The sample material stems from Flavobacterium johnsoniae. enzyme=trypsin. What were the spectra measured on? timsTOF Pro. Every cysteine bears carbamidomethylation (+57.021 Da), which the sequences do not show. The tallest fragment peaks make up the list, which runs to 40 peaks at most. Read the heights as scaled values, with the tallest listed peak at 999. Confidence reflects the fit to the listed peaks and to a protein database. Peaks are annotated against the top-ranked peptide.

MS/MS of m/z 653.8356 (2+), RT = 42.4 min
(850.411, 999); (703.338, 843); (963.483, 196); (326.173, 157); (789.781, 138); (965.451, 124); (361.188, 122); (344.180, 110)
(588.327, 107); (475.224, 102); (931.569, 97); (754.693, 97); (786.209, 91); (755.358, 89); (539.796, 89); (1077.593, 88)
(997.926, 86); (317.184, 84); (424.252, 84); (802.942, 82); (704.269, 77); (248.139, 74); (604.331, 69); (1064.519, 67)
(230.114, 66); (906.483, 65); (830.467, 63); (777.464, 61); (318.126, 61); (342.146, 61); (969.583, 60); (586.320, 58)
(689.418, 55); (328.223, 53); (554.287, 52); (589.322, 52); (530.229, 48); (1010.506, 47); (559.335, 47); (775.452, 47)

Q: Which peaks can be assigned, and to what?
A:
361.188 → y3
475.224 → y4
703.338 → y6
850.411 → y7
963.483 → y8
589.322 → y10²⁺
344.180 → b3
604.331 → b5
326.173 → b3-H2O
586.320 → b5-H2O
328.223 → int TLI

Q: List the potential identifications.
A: ETLIFDLNEGR [near certain, 99%]